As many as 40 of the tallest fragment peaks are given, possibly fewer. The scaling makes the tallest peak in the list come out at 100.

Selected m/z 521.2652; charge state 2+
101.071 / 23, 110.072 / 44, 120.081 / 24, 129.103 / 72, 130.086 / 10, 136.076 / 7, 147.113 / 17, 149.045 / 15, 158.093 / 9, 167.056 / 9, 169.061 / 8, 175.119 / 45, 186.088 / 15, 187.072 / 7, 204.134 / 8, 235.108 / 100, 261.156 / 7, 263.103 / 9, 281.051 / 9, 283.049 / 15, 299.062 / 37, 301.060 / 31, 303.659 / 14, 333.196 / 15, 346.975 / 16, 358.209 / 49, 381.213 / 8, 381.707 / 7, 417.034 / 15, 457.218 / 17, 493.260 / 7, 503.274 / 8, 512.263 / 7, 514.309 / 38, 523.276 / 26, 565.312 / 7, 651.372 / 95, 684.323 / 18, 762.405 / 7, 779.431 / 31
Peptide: DFQHRPGGK [secure]
Modifications: none; Calculated monoisotopic mass: 1040.5152 Da; Mass error: +0.6 ppm; Matched intensity: 62%; Backbone bonds with an ion: 7 of 8; Source protein: Splicing factor 3A subunit 2 (SF3A2, Q15428); Taxon: Homo sapiens; Stretches of unproven order: D1-F2
Explained peaks: 101.071: Imm-Q, 110.072: Imm-H, 120.081: Imm-F, 129.103: y1-H2O, 130.086: y1-NH3, 147.113: y1, 204.134: y2, 235.108: a2, 261.156: y3, 263.103: b2, 358.209: y4, 381.707: y7-NH3^2+, 512.263: precursor-H2O^2+, 514.309: y5, 651.372: y6, 684.323: b5, 762.405: y7-NH3, 779.431: y7

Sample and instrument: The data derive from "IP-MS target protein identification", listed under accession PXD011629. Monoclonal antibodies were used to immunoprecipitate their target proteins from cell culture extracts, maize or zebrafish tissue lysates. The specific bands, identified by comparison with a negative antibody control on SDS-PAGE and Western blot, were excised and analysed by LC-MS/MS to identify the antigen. Conditions of this sample: material: SDS-PAGE gel band of immunoprecipitate; treatment: immunoprecipitation with monoclonal antibody; extract: antibody pull-down, in-gel digest. The digest was prepared with trypsin. Frag. method: HCD.